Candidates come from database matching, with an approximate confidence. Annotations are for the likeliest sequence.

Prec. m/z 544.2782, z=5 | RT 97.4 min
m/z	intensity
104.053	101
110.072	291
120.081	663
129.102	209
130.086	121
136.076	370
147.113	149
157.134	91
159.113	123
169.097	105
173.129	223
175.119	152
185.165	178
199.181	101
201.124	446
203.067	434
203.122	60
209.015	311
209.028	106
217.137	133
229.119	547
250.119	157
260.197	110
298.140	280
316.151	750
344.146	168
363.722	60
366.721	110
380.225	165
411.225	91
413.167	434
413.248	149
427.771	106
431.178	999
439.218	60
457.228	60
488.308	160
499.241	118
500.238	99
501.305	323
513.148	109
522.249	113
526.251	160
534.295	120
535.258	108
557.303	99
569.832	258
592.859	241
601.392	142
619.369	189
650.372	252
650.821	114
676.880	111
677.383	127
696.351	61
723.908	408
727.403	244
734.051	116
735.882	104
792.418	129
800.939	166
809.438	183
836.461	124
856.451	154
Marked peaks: 175.119 y1, 363.722 y6(2+), 427.771 y7(2+), 501.305 y8(2+), 569.832 y9(2+), 380.225 y9(3+), 619.369 y10(2+), 413.248 y10(3+), 676.880 y11(2+), 727.403 y12(2+), 800.939 y13(2+), 534.295 y13(3+), 836.461 y14(2+), 734.051 y18(3+), 344.146 b3, 431.178 b4, 413.167 b4-H2O, 316.151 a3, 201.124 internal-DL-CO, 229.119 internal-DL, 110.072 imm. H, 120.081 imm. F, 136.076 imm. Y, 677.383 y11(2+) isotope
Proposed peptides:
1. VN[+0.9840]ESSHYDLAFTDVHFKPGQIRR (0.70)
2. VNESSHYDLAFTDVHFKPGQIRR via the M+1 peak (0.30)
The 1 Da shift has two readings: isotope or deamidation.
Source protein: Tripeptidyl-peptidase 2 (TPP2, P29144)
Location: 639-661
Species: Homo sapiens

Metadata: The sample material stems from Homo sapiens. Sample details: material: stimulated saliva; extract: LysC and trypsin digest; method: nano-LC C18 reversed phase, Q Exactive HF, top12 DDA HCD. Protease for the digest: trypsin. How were the ions fragmented? By HCD.